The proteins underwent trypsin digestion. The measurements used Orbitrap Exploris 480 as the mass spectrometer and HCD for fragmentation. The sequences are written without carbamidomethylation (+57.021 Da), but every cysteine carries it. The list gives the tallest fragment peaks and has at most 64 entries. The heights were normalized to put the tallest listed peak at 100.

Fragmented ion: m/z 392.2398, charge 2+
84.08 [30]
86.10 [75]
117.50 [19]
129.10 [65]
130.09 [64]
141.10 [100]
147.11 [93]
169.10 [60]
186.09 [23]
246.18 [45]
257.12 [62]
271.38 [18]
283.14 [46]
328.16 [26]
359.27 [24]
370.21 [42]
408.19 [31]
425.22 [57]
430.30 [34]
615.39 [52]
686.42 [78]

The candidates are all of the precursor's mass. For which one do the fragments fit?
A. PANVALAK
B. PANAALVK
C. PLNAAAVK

Answer: B (PANAALVK). Matched b and y ions stand at 5 for A, 9 for B and 3 for C.

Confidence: very strong, 99%
Ion assignments: 147.11 = y1 +K, 246.18 = y2 +V, 359.27 = y3 +L, 430.30 = y4 +A, 615.39 = y6 +NA, 686.42 = y7 +A, 169.10 = b2 +PA, 283.14 = b3 +N, 425.22 = b5 +AA, 129.10 = y1-H2O, 130.09 = y1-NH3, 408.19 = b5-NH3, 141.10 = a2, 186.09 = internal AN, 257.12 = internal ANA, 370.21 = internal NAAL, 84.08 = imm. K-NH3, 86.10 = imm. L/I